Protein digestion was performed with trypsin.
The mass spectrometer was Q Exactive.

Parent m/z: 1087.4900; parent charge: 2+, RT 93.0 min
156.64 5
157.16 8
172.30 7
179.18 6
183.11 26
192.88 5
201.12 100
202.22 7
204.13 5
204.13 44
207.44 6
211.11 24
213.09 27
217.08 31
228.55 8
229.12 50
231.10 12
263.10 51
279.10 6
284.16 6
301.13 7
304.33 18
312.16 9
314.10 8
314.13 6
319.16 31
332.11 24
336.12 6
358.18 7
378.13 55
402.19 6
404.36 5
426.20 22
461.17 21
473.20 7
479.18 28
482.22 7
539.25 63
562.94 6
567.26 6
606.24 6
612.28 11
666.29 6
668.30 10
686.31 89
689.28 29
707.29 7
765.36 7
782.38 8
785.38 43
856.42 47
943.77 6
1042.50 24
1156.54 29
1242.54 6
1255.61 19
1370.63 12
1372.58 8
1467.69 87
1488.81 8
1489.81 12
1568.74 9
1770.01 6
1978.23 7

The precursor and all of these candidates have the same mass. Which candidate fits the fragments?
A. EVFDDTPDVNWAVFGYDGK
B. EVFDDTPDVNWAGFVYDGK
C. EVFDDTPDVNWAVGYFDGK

Answer: A
Matched b and y ions per candidate: 16 for A, 14 for B and 14 for C.

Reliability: 99%
Marked peaks: 201.12 (a2) | 686.31 (y6) | 1467.69 (y13) | 539.25 (y5) | 378.13 (internal FDD) | 263.10 (internal FD) | 229.12 (b2) | 856.42 (y8) | 204.13 (y2) | 785.38 (y7) | 319.16 (y3) | 217.08 (internal DT) | 1156.54 (y10) | 689.28 (b6-H2O) | 479.18 (internal FDDT) | 213.09 (internal PD) | 332.11 (internal DDT) | 1042.50 (y9) | 211.11 (b2-H2O) | 426.20 (internal PDVN) | 1255.61 (y11) | 1370.63 (y12) | 612.28 (internal PDVNW) | 668.30 (y6-H2O) | 1568.74 (y14) | 312.16 (internal PDV) | 314.10 (internal DDT-H2O) | 1372.58 (b12-NH3) | 482.22 (y4) | 473.20 (b4-H2O) | 358.18 (b3-H2O) | 707.29 (b6) | 301.13 (internal NW) | 314.13 (internal DTP) | 336.12 (internal GYD) | 606.24 (b5) | 279.10 (internal YD)